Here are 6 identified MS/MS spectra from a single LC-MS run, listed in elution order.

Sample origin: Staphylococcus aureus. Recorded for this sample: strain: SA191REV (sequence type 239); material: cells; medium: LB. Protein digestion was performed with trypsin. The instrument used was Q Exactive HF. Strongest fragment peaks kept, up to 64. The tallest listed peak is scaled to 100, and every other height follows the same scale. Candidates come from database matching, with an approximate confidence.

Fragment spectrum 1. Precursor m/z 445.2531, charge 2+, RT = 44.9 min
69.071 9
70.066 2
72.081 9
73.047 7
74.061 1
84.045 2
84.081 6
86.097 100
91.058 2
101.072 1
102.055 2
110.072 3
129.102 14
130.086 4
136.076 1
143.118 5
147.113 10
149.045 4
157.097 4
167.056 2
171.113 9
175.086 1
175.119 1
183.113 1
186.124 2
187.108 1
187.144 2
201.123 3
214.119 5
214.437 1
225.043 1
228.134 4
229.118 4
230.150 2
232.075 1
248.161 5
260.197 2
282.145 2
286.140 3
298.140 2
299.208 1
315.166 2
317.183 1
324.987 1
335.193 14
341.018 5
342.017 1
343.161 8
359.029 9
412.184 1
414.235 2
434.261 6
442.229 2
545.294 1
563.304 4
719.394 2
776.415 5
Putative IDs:
1. IGGVEVSTK - 99%
Theoretical neutral mass: 888.4916 Da
Precursor mass error: +0.0 ppm
Bonds covered: 8 of 8
Peaks accounted for:
69.071 9 unknown
70.066 2 unknown
72.081 9 immonium V
73.047 7 unknown
74.061 1 immonium T
84.045 2 immonium E-18
84.081 6 immonium K-17
86.097 100 immonium L/I
91.058 2 unknown
101.072 1 unknown
102.055 2 immonium E
110.072 3 unknown
129.102 14 y(1)-18
130.086 4 y(1)-17
136.076 1 unknown
143.118 5 a(2)
147.113 10 y(1)
149.045 4 unknown
157.097 4 int. GV
167.056 2 unknown
171.113 9 b(2)
175.086 1 unknown
175.119 1 unknown
183.113 1 unknown
186.124 2 unknown
187.108 1 int. VS
187.144 2 unknown
201.123 3 int. VE-28
214.119 5 int. GGV
214.437 1 unknown
225.043 1 unknown
228.134 4 b(3)
229.118 4 int. VE
230.150 2 y(2)-18
232.075 1 unknown
248.161 5 y(2)
260.197 2 unknown
282.145 2 unknown
286.140 3 int. GVE
298.140 2 unknown
299.208 1 unknown
315.166 2 unknown
317.183 1 y(3)-18
324.987 1 unknown
335.193 14 y(3)
341.018 5 unknown
342.017 1 unknown
343.161 8 int. GGVE
359.029 9 unknown
412.184 1 unknown
414.235 2 unknown
434.261 6 y(4)
442.229 2 unknown
545.294 1 y(5)-18
563.304 4 y(5)
719.394 2 y(7)
776.415 5 y(8)

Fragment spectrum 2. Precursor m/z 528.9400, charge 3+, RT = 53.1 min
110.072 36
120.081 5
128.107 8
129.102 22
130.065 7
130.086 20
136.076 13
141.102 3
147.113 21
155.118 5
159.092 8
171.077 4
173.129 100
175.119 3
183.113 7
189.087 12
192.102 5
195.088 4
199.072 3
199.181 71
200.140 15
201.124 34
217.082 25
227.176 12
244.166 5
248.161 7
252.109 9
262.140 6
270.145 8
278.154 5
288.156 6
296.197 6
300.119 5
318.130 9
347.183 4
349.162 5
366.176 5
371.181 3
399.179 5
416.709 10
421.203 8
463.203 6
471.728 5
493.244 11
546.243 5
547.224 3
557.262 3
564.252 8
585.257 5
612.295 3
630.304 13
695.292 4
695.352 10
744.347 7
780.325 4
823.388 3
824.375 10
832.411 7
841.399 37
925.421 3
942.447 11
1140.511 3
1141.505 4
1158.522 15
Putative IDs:
1. IISISETPNHNTMK - 99%
Theoretical neutral mass: 1583.7977 Da
Precursor mass error: +0.3 ppm
Bonds covered: 9 of 13
Peaks accounted for:
110.072 36 immonium H
120.081 5 unknown
128.107 8 unknown
129.102 22 y(1)-18
130.065 7 unknown
130.086 20 y(1)-17
136.076 13 unknown
141.102 3 unknown
147.113 21 y(1)
155.118 5 unknown
159.092 8 unknown
171.077 4 unknown
173.129 100 int. IS-28
175.119 3 unknown
183.113 7 int. IS-18
189.087 12 int. SE-28
192.102 5 unknown
195.088 4 unknown
199.072 3 int. SE-18
199.181 71 a(2)
200.140 15 unknown
201.124 34 int. IS
217.082 25 int. SE
227.176 12 b(2)
244.166 5 unknown
248.161 7 unknown
252.109 9 int. NH
262.140 6 unknown
270.145 8 int. SIS-18
278.154 5 y(2)
288.156 6 int. SIS
296.197 6 b(3)-18
300.119 5 int. SET-18
318.130 9 int. SET
347.183 4 unknown
349.162 5 int. PNH
366.176 5 unknown
371.181 3 unknown
399.179 5 unknown
416.709 10 unknown
421.203 8 y(7)^2+
463.203 6 int. PNHN
471.728 5 y(8)^2+
493.244 11 y(4)
546.243 5 unknown
547.224 3 unknown
557.262 3 unknown
564.252 8 int. PNHNT
585.257 5 unknown
612.295 3 y(5)-18
630.304 13 y(5)
695.292 4 int. PNHNTM
695.352 10 unknown
744.347 7 y(6)
780.325 4 unknown
823.388 3 y(7)-18
824.375 10 y(7)-17
832.411 7 unknown
841.399 37 y(7)
925.421 3 y(8)-17
942.447 11 y(8)
1140.511 3 y(10)-18
1141.505 4 y(10)-17
1158.522 15 y(10)

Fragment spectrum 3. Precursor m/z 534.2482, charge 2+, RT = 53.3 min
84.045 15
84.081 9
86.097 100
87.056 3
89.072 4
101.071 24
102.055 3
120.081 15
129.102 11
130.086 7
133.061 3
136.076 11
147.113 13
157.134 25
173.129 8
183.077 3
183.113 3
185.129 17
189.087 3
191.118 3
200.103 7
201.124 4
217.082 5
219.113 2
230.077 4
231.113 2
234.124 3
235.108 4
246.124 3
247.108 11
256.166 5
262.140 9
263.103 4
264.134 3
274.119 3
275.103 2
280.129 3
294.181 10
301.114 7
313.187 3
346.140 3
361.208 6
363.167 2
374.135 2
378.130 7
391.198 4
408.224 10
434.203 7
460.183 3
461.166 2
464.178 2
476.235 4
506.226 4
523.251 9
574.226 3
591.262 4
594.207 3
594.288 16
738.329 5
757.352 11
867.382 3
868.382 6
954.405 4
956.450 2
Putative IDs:
1. ISEFDDVDK - 99%
Theoretical neutral mass: 1066.4819 Da
Precursor mass error: -0.0 ppm
Bonds covered: 8 of 8
Peaks accounted for:
84.045 15 immonium E-18
84.081 9 immonium K-17
86.097 100 immonium L/I
87.056 3 unknown
89.072 4 unknown
101.071 24 unknown
102.055 3 immonium E
120.081 15 immonium F
129.102 11 y(1)-18
130.086 7 y(1)-17
133.061 3 unknown
136.076 11 unknown
147.113 13 y(1)
157.134 25 unknown
173.129 8 a(2)
183.077 3 unknown
183.113 3 b(2)-18
185.129 17 unknown
189.087 3 unknown
191.118 3 unknown
200.103 7 unknown
201.124 4 b(2)
217.082 5 unknown
219.113 2 unknown
230.077 4 unknown
231.113 2 unknown
234.124 3 unknown
235.108 4 unknown
246.124 3 unknown
247.108 11 unknown
256.166 5 unknown
262.140 9 y(2)
263.103 4 unknown
264.134 3 unknown
274.119 3 unknown
275.103 2 unknown
280.129 3 unknown
294.181 10 unknown
301.114 7 unknown
313.187 3 unknown
346.140 3 unknown
361.208 6 y(3)
363.167 2 unknown
374.135 2 unknown
378.130 7 int. FDD
391.198 4 unknown
408.224 10 unknown
434.203 7 unknown
460.183 3 unknown
461.166 2 unknown
464.178 2 unknown
476.235 4 y(4)
506.226 4 unknown
523.251 9 unknown
574.226 3 unknown
591.262 4 y(5)
594.207 3 unknown
594.288 16 unknown
738.329 5 y(6)
757.352 11 unknown
867.382 3 y(7)
868.382 6 unknown
954.405 4 y(8)
956.450 2 unknown

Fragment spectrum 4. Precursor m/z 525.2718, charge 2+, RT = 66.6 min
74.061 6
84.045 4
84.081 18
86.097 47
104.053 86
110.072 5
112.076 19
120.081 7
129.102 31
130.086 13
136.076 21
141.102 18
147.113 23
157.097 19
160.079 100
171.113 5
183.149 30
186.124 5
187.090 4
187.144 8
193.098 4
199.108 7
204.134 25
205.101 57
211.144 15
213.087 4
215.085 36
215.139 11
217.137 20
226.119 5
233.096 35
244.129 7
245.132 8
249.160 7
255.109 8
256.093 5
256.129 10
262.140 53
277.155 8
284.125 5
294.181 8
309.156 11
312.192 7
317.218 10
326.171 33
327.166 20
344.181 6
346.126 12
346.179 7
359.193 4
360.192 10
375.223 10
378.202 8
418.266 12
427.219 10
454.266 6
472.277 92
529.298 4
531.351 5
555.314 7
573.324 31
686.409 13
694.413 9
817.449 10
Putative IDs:
1. MTMITPIDK - 99%
Theoretical neutral mass: 1048.5297 Da
Precursor mass error: -0.6 ppm
Bonds covered: 7 of 8
Peaks accounted for:
74.061 6 immonium T
84.045 4 unknown
84.081 18 immonium K-17
86.097 47 immonium L/I
104.053 86 immonium M
110.072 5 unknown
112.076 19 unknown
120.081 7 unknown
129.102 31 y(1)-18
130.086 13 y(1)-17
136.076 21 unknown
141.102 18 unknown
147.113 23 y(1)
157.097 19 unknown
160.079 100 unknown
171.113 5 int. TP-28
183.149 30 int. PI-28
186.124 5 unknown
187.090 4 unknown
187.144 8 int. IT-28
193.098 4 unknown
199.108 7 int. TP
204.134 25 unknown
205.101 57 a(2)
211.144 15 int. PI
213.087 4 unknown
215.085 36 b(2)-18
215.139 11 int. IT
217.137 20 int. MI-28
226.119 5 unknown
233.096 35 b(2)
244.129 7 y(2)-18
245.132 8 int. MI
249.160 7 unknown
255.109 8 unknown
256.093 5 unknown
256.129 10 unknown
262.140 53 y(2)
277.155 8 unknown
284.125 5 unknown
294.181 8 int. ITP-18
309.156 11 unknown
312.192 7 int. ITP
317.218 10 unknown
326.171 33 int. PID
327.166 20 unknown
344.181 6 unknown
346.126 12 b(3)-18
346.179 7 int. TMI
359.193 4 unknown
360.192 10 unknown
375.223 10 y(3)
378.202 8 unknown
418.266 12 unknown
427.219 10 int. TPID
454.266 6 y(4)-18
472.277 92 y(4)
529.298 4 unknown
531.351 5 unknown
555.314 7 y(5)-18
573.324 31 y(5)
686.409 13 y(6)
694.413 9 unknown
817.449 10 y(7)

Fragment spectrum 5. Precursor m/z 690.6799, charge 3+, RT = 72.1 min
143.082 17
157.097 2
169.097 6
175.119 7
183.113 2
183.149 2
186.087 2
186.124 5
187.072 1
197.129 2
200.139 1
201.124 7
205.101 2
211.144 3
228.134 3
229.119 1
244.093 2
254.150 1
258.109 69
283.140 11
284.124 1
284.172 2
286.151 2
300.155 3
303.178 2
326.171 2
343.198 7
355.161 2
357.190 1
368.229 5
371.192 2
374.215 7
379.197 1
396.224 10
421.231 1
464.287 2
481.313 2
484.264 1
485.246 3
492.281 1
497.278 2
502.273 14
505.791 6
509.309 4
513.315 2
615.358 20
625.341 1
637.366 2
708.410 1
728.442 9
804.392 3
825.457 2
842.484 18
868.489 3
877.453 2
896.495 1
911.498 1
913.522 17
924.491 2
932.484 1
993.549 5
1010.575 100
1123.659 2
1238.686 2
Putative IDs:
1. LNEENEITHIILDDHHK - 90%
Theoretical neutral mass: 2069.0178 Da
Precursor mass error: +0.0 ppm
Bonds covered: 4 of 16
Peaks accounted for:
143.082 17 unknown
157.097 2 unknown
169.097 6 unknown
175.119 7 unknown
183.113 2 unknown
183.149 2 unknown
186.087 2 unknown
186.124 5 unknown
187.072 1 unknown
197.129 2 unknown
200.139 1 a(2)
201.124 7 unknown
205.101 2 unknown
211.144 3 unknown
228.134 3 b(2)
229.119 1 unknown
244.093 2 unknown
254.150 1 unknown
258.109 69 unknown
283.140 11 unknown
284.124 1 unknown
284.172 2 y(2)
286.151 2 unknown
300.155 3 unknown
303.178 2 unknown
326.171 2 unknown
343.198 7 unknown
355.161 2 unknown
357.190 1 unknown
368.229 5 unknown
371.192 2 unknown
374.215 7 unknown
379.197 1 unknown
396.224 10 unknown
421.231 1 y(3)
464.287 2 unknown
481.313 2 unknown
484.264 1 unknown
485.246 3 unknown
492.281 1 unknown
497.278 2 unknown
502.273 14 unknown
505.791 6 unknown
509.309 4 unknown
513.315 2 unknown
615.358 20 unknown
625.341 1 unknown
637.366 2 unknown
708.410 1 unknown
728.442 9 unknown
804.392 3 unknown
825.457 2 unknown
842.484 18 unknown
868.489 3 unknown
877.453 2 y(7)
896.495 1 unknown
911.498 1 unknown
913.522 17 unknown
924.491 2 unknown
932.484 1 unknown
993.549 5 unknown
1010.575 100 unknown
1123.659 2 unknown
1238.686 2 unknown
Further peaks fit a co-eluting peptide: AADLPANLIQAQR, 2+, precursor 690.88. Ions: b(2) 143.08, y(1) 175.12, b(3) 258.11, y(2) 303.18, b(4) 371.19, y(3) 374.22, y(4) 502.27, y(5) 615.36, y(6) 728.44, y(7) 842.48, y(8) 913.52, y(9) 1010.58, y(10) 1123.66, y(11) 1238.69

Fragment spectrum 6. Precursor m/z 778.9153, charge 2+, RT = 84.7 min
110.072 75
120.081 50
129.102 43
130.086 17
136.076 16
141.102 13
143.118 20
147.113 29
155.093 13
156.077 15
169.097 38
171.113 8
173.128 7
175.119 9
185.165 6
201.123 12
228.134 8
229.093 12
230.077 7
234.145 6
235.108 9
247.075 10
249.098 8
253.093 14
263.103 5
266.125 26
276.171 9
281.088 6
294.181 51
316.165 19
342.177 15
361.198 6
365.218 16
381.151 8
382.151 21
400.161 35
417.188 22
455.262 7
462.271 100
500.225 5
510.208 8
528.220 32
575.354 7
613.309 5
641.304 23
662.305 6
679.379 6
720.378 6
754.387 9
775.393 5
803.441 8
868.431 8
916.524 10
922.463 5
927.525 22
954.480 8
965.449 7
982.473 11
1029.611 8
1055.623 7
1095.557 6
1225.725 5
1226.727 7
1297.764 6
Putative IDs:
1. FDHQLLNNLPAFK - 99%
Theoretical neutral mass: 1555.8147 Da
Precursor mass error: +0.9 ppm
Bonds covered: 11 of 12
Peaks accounted for:
110.072 75 immonium H
120.081 50 immonium F
129.102 43 y(1)-18
130.086 17 y(1)-17
136.076 16 unknown
141.102 13 int. PA-28
143.118 20 unknown
147.113 29 y(1)
155.093 13 unknown
156.077 15 unknown
169.097 38 int. PA
171.113 8 unknown
173.128 7 unknown
175.119 9 unknown
185.165 6 unknown
201.123 12 unknown
228.134 8 int. LN
229.093 12 int. NN
230.077 7 unknown
234.145 6 unknown
235.108 9 a(2)
247.075 10 unknown
249.098 8 unknown
253.093 14 int. DH
263.103 5 b(2)
266.125 26 int. HQ
276.171 9 y(2)-18
281.088 6 unknown
294.181 51 y(2)
316.165 19 int. PAF
342.177 15 int. LNN
361.198 6 unknown
365.218 16 y(3)
381.151 8 int. DHQ
382.151 21 b(3)-18
400.161 35 b(3)
417.188 22 unknown
455.262 7 int. LLNN
462.271 100 y(4)
500.225 5 a(4)
510.208 8 b(4)-18
528.220 32 b(4)
575.354 7 y(5)
613.309 5 a(5)
641.304 23 b(5)
662.305 6 unknown
679.379 6 unknown
720.378 6 unknown
754.387 9 b(6)
775.393 5 unknown
803.441 8 y(7)
868.431 8 b(7)
916.524 10 y(8)
922.463 5 unknown
927.525 22 unknown
954.480 8 a(8)
965.449 7 b(8)-17
982.473 11 b(8)
1029.611 8 y(9)
1055.623 7 unknown
1095.557 6 b(9)
1225.725 5 unknown
1226.727 7 unknown
1297.764 6 unknown